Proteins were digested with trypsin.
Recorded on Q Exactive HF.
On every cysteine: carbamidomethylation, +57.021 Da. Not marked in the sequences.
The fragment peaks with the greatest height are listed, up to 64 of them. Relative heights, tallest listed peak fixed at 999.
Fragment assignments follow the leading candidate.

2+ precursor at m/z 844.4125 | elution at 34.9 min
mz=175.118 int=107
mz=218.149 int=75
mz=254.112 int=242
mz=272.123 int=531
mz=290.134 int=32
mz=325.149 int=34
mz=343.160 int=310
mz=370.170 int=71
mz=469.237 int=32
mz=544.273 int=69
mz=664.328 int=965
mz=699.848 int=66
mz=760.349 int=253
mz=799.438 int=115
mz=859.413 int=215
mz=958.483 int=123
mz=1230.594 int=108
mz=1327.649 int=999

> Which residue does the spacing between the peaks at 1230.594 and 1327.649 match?
The residue mass of proline (P) is 97.053, which matches the gap of 97.055.

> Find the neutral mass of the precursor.
The expression (m/z − 1.00728) × 2 evaluates to 1686.810 Da.

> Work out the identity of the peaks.
218.149	y2
544.273	y4
760.349	y6
859.413	y7
958.483	y8
1230.594	y11
1327.649	y12
664.328	y12^2+
699.848	y13^2+
290.134	b3
272.123	b3-H2O
343.160	b4-H2O
370.170	int PGSQ
469.237	int PGSQV

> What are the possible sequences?
1) TSTAPGSQVVTDYYAK 99%